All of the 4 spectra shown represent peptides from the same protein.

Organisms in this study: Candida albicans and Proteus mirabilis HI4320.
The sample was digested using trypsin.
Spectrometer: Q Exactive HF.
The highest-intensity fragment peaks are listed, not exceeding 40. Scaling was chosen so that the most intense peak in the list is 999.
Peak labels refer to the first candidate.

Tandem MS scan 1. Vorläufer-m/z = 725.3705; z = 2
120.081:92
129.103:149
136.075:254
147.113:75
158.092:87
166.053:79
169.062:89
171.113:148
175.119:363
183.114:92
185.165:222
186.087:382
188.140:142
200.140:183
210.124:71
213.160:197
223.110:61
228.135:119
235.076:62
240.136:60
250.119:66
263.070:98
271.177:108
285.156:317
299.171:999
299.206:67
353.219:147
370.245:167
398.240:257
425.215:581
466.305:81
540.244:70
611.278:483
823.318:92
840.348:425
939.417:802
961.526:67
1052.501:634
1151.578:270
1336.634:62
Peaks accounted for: y1 175.119; y3 425.215; y4 540.244; y5 611.278; y7 840.348; y8 939.417; y9 1052.501; y10 1151.578; b2 171.113; b3 299.171; b4 398.240; y1-NH3 158.092; y7-NH3 823.318; a3 271.177; a4 370.245; internal VI-CO 185.165; internal GQ 186.087; internal QV-CO 200.140; internal VI 213.160; internal QV 228.135; internal GQV 285.156; imm Y 136.075
Proposed peptide: IGQVIVNDADSYR
Estimated probability: 0.99

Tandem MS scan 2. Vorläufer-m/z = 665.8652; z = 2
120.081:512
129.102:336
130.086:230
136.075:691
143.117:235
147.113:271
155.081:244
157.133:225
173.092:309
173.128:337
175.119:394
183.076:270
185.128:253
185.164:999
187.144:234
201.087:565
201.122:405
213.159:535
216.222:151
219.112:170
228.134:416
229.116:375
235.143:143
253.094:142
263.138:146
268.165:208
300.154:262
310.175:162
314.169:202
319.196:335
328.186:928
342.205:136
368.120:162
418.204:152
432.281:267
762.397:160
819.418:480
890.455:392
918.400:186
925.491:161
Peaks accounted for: y1 147.113; y3 319.196; y4 432.281; y8 762.397; y9 819.418; y10 890.455; b2 213.159; b3 328.186; y1-H2O 129.102; y1-NH3 130.086; y2-NH3 201.122; b3-H2O 310.175; a2 185.164; internal TA-H2O 155.081; internal LA-CO 157.133; internal TA 173.092; internal LA 185.128; internal LD 229.116; internal DLA 300.154
Proposed peptide: VLDLAGGTGDLTAK
Estimated probability: 0.99

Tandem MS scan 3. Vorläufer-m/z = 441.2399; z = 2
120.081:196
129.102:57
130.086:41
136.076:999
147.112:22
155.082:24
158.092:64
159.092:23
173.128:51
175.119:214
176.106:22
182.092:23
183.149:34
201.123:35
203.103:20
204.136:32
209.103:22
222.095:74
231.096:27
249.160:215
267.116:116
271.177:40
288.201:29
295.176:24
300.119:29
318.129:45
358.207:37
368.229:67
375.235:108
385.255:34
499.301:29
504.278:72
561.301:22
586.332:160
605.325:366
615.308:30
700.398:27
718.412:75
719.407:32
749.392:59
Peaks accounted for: y1 175.119; y2 288.201; y3 375.235; y4 504.278; y5 605.325; y6 718.412; y1-NH3 158.092; y2-NH3 271.177; y3-NH3 358.207; y6-H2O 700.398; a2 249.160; internal SI-CO 173.128; internal SI 201.123; internal TE-CO 203.103; internal TE 231.096; internal TES-H2O 300.119; internal TES 318.129; imm Y 136.076
Proposed peptide: YLTESIR
Estimated probability: 0.99
Likely interfering peptide: MYSNPLR [z=2] - y3 385.255; y4 499.301; y5 586.332; y6 749.392

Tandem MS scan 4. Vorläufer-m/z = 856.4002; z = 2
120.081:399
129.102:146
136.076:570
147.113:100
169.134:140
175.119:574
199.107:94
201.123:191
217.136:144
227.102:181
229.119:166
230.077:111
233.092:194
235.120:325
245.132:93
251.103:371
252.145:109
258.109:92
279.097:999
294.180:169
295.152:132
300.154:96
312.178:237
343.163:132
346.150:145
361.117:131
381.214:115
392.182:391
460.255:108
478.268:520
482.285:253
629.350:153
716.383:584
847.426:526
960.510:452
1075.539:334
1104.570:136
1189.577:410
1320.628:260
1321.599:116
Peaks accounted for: y1 175.119; y2 312.178; y4 482.285; y5 629.350; y6 716.383; y7 847.426; y8 960.510; y9 1075.539; y10 1189.577; y11 1320.628; b2 279.097; b3 392.182; y2-NH3 295.152; a2 251.103; internal DL-CO 201.123; internal LM-CO 217.136; internal DL 229.119; internal ND 230.077; internal LM 245.132; internal NDL 343.163; internal MND 361.117; imm F 120.081; imm Y 136.076
Proposed peptide: YDLMNDLMSFGIHR
Estimated probability: 0.99

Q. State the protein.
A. Ubiquinone/menaquinone biosynthesis C-methyltransferase UbiE (ubiE, B4EWC9, Proteus mirabilis).

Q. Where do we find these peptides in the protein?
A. YDLMNDLMSFGIHR (36-49), VLDLAGGTGDLTAK (67-80), IGQVIVNDADSYR (194-206), YLTESIR (207-213).

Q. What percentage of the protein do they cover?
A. Coverage: 48 of 251 residues, 19%.